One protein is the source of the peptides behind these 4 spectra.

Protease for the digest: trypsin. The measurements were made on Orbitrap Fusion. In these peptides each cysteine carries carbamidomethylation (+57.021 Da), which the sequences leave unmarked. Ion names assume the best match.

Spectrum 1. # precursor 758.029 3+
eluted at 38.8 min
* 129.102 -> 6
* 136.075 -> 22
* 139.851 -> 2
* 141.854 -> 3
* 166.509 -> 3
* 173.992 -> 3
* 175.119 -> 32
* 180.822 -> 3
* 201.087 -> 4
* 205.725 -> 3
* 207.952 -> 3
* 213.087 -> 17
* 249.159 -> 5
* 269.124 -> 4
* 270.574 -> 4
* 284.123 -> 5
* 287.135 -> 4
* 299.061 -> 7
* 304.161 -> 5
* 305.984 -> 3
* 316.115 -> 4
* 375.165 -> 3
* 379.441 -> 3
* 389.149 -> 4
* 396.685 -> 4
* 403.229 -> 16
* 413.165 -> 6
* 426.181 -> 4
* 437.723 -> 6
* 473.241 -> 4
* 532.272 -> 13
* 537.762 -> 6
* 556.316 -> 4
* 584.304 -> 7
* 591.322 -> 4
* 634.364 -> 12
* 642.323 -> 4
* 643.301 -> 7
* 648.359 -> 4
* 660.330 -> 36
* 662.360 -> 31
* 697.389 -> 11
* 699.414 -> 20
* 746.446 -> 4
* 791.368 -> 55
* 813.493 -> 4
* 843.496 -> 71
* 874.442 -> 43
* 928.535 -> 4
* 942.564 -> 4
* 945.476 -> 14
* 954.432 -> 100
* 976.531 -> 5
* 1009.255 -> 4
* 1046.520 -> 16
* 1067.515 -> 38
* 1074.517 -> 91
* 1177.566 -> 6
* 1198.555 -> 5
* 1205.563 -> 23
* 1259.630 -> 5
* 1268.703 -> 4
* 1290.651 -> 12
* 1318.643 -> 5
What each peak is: y1 +R 175.119, y2 +E 304.161, y3 +V 403.229, y4 +E 532.272, y5 +Q 660.330, y6 +M 791.368, y7 +Y 954.432, y8 +L 1067.515, y9 +M 1198.555, b5 591.322, b6 +A 662.360, b8 +PD 874.442, b8²⁺ 437.723, b9 +A 945.476, b9²⁺ 473.241, b10 +E 1074.517, b10²⁺ 537.762, b11 +M 1205.563, b12 +L 1318.643, y2-NH3 287.135, y5-H2O 642.323, y5-NH3 643.301, a6 634.364, a10 1046.520, a11 1177.566, a12 1290.651, internal AE 201.087, internal PD 213.087, internal APD 284.123, internal DAE 316.115, internal MQE 389.149, internal PDAE 413.165, immonium Y 136.075
Call: YRGLTAPDAEMLYMQEVER (confidence 99%)

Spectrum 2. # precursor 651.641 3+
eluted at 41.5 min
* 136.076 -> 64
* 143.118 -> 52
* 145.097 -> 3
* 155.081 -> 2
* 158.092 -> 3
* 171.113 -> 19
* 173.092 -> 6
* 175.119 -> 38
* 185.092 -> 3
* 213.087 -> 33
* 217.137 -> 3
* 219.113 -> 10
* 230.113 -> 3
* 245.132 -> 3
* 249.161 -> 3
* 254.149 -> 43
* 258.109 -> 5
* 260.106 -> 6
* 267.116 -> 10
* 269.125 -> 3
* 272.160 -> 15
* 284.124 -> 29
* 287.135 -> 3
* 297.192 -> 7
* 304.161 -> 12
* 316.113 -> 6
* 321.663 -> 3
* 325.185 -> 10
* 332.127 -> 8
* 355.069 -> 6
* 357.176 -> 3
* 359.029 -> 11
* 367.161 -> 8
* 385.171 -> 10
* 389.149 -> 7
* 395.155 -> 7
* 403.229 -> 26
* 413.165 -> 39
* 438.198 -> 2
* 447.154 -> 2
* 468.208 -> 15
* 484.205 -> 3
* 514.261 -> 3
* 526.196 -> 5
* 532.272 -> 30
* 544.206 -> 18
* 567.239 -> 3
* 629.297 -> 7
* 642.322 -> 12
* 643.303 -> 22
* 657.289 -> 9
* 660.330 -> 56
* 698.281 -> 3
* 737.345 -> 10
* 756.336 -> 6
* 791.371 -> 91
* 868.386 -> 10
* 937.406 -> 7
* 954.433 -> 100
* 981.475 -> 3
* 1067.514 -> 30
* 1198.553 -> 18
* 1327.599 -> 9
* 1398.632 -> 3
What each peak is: y1 +R 175.119, y2 +E 304.161, y3 +V 403.229, y4 +E 532.272, y5 +Q 660.330, y6 +M 791.371, y7 +Y 954.433, y8 +L 1067.514, y9 +M 1198.553, y10 +E 1327.599, y11 +A 1398.632, b2 +GL 171.113, b3 +T 272.160, y1-NH3 158.092, y2-NH3 287.135, y4-H2O 514.261, y5-H2O 642.322, y5-NH3 643.303, y5-H2O²⁺ 321.663, y7-NH3 937.406, b3-H2O 254.149, b4-H2O 325.185, b8-H2O 737.345, b9-H2O 868.386, b10-H2O 981.475, a2 143.118, internal TA-CO 145.097, internal TA-H2O 155.081, internal TA 173.092, internal PD-CO 185.092, internal PD 213.087, internal ML-CO 217.137, internal QE-CO 230.113, internal ML 245.132, internal QE 258.109, internal MQ 260.106, internal APD 284.124, internal DAE 316.113, internal AEM 332.127, internal QEV 357.176, internal TAPD 385.171, internal MQE 389.149, internal PDAE 413.165, internal DAEM 447.154, internal PDAEM 544.206, internal PDAEML 657.289, immonium Y 136.076
Call: GLTAPDAEMLYMQEVER (confidence 99%)

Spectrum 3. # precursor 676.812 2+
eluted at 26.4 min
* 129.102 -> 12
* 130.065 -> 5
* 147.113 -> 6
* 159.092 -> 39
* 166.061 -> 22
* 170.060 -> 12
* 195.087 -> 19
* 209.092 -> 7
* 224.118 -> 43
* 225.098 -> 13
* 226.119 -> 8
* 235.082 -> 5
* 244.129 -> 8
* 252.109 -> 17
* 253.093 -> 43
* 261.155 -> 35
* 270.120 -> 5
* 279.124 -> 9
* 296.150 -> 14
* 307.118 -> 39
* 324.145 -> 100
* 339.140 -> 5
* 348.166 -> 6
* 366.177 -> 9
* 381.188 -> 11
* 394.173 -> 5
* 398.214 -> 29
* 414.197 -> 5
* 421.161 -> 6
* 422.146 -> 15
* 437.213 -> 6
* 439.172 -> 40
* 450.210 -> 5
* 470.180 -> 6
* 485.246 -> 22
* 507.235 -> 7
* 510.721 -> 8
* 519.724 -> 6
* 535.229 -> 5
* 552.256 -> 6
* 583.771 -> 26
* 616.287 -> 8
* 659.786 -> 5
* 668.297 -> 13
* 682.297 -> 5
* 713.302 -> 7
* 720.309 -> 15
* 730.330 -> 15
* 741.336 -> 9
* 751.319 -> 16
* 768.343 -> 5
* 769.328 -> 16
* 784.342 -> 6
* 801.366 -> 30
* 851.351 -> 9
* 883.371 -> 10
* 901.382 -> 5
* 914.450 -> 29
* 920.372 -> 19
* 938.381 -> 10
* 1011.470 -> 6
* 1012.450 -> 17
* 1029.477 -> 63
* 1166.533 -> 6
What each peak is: y1 +K 147.113, y2 +N 261.155, y3 +H 398.214, y4 +S 485.246, y5 +M 616.287, y6 +N 730.330, y7 +A 801.366, y8 +I 914.450, y9 +D 1029.477, y10 +H 1166.533, y10²⁺ 583.771, b2 +WH 324.145, b3 +D 439.172, b4 +I 552.256, y1-H2O 129.102, y2-NH3 244.129, y3-NH3 381.188, y6-NH3 713.302, y7-NH3 784.342, y9-H2O 1011.470, y9-NH3 1012.450, b3-H2O 421.161, b6-NH3 720.309, b7-NH3 851.351, b8-NH3 938.381, a2 296.150, p-NH3²⁺ 668.297, internal SH 225.098, internal HN 252.109, internal HD 253.093, internal SHN 339.140, internal HDI 366.177, internal DIAN 414.197, internal HDIA 437.213, internal NMSH 470.180, immonium W 159.092
Call: WHDIANMSHNK (confidence 99%)

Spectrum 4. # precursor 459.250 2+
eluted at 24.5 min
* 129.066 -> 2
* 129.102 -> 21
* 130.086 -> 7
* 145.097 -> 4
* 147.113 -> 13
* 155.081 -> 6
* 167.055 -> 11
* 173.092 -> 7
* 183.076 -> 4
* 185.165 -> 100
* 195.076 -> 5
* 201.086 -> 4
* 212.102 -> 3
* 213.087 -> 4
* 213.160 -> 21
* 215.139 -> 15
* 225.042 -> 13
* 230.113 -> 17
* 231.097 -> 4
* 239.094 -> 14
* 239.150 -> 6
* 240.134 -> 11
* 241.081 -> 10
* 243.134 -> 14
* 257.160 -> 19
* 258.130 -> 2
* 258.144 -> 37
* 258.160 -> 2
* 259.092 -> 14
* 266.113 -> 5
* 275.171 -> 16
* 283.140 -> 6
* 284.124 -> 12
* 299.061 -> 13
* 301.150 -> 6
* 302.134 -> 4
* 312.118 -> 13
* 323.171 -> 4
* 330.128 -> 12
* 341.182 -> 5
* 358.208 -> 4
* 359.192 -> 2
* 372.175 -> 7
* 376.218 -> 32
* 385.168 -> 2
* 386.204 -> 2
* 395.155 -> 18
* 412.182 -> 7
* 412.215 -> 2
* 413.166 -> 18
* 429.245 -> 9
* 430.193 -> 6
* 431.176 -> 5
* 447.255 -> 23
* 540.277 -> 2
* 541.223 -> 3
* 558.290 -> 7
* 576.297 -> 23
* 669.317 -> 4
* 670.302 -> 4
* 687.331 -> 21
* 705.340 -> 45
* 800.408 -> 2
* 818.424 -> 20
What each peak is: y1 +K 147.113, y2 +Q 275.171, y3 +T 376.218, y4 +A 447.255, y5 +E 576.297, y6 +E 705.340, y7 +L 818.424, b2 +VL 213.160, y1-H2O 129.102, y1-NH3 130.086, y2-H2O 257.160, y2-NH3 258.144, y3-H2O 358.208, y3-NH3 359.192, y4-H2O 429.245, y5-H2O 558.290, y6-H2O 687.331, y7-H2O 800.408, a2 185.165, internal AT-CO 145.097, internal AT-H2O 155.081, internal AT 173.092, internal EA-H2O 183.076, internal EA 201.086, internal TQ-H2O 212.102, internal LE-CO 215.139, internal TQ 230.113, internal EE-CO 231.097, internal EE-H2O 241.081, internal LE 243.134, internal EE 259.092, internal ATQ-H2O 283.140, internal EAT-H2O 284.124, internal ATQ 301.150, internal EAT 302.134, internal EEA-H2O 312.118, internal EEA 330.128, internal LEE 372.175, internal EATQ 430.193, internal EEAT 431.176
Call: VLEEATQK (confidence 99%)

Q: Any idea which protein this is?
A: Tyrosine-protein phosphatase non-receptor type 21 (PTPN21, Q16825).

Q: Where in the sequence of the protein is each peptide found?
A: VLEEATQK (180-187), YRGLTAPDAEMLYMQEVER (195-213), GLTAPDAEMLYMQEVER (197-213), WHDIANMSHNK (256-266).

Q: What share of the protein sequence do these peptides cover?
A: 38 of 1174 residues (3%).